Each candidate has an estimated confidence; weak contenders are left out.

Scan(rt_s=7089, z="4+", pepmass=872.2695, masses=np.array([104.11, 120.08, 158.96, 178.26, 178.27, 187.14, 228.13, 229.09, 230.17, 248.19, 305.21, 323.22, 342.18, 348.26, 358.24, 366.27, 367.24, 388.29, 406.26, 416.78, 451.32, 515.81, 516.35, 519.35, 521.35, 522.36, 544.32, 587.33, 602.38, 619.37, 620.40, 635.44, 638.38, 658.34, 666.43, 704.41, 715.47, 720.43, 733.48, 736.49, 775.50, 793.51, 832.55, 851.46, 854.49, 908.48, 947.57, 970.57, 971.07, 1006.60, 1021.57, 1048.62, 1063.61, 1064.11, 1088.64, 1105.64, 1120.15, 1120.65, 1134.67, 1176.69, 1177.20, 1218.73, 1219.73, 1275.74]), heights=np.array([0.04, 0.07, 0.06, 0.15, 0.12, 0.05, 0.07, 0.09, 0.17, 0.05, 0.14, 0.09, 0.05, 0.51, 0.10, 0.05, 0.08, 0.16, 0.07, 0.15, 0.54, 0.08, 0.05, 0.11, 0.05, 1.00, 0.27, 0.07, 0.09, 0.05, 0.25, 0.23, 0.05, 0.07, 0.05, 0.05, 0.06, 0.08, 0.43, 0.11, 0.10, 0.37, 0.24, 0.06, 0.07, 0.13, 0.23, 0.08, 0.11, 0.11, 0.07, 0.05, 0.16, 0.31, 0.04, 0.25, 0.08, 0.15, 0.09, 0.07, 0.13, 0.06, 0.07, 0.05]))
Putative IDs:
1) (+304.21)-TLTIVDTGIGMTK(+304.21)ADLINNLGTIAK(+304.21), probability 0.50
2) (+304.21)-TLTLVDTGIGMTK(+304.21)ADLINNLGTIAK(+304.21), probability 0.50
Measured neutral mass: 3485.049 Da
Fragment annotation (top candidate):
228.13: internal IN
229.09: internal NN
305.21: whole tag
342.18: internal INN
406.26: b1
451.32: y1
519.35: b2
522.36: y2
602.38: b3-H2O
619.37: internal K(+304.21)AD
620.40: b3
635.44: y3
715.47: b4-H2O
733.48: b4
736.49: y4
775.50: y5-H2O
793.51: y5
832.55: b5
947.57: b6
970.57: b13++
971.07: b13++ isotope
1048.62: b7
1063.61: b15++
1064.11: b15++ isotope
1105.64: b8
1120.15: b16++
1120.65: b16++ isotope
1176.69: b17++
1177.20: b17++ isotope
1218.73: b9
1219.73: b9 isotope
1275.74: b10

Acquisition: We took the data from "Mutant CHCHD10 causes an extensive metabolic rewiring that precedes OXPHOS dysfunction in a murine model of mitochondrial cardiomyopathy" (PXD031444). The sample derives from Mus musculus. Conditions of this sample: material: heart. Proteolysis: trypsin. These are HCD spectra acquired on Orbitrap Fusion Lumos.